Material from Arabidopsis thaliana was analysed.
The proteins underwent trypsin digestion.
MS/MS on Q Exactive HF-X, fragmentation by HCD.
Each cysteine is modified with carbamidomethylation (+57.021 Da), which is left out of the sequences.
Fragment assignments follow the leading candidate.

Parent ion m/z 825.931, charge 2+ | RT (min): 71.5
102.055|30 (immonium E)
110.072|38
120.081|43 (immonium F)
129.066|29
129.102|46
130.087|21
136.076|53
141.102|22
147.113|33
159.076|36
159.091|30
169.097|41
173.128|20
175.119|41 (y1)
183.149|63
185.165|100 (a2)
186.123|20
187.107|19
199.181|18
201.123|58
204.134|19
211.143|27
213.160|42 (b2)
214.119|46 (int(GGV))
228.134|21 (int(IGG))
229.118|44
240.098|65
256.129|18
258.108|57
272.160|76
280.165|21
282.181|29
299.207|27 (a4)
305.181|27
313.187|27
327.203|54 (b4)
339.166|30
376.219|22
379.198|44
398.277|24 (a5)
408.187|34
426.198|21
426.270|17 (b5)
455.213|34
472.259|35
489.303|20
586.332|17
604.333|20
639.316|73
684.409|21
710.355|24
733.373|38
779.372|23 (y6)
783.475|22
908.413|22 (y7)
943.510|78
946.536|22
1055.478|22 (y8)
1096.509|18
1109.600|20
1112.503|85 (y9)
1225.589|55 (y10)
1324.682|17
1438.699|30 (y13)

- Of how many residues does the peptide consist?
  Number of residues: 15.

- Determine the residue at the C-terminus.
  R, that is, arginine.

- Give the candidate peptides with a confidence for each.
  VIGGVLGFECTELTR
Assignment confidence: near certain

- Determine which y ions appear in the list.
  y1, y6, y7, y8, y9, y10 and y13.

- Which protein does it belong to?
  Glycerol-3-phosphate 2-O-acyltransferase 4 (GPAT4, Q9LMM0), residues 465 to 479.

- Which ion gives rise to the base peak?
  m/z 185.165 represents a2, namely the first 2 residues (VI), charge 1+, minus CO.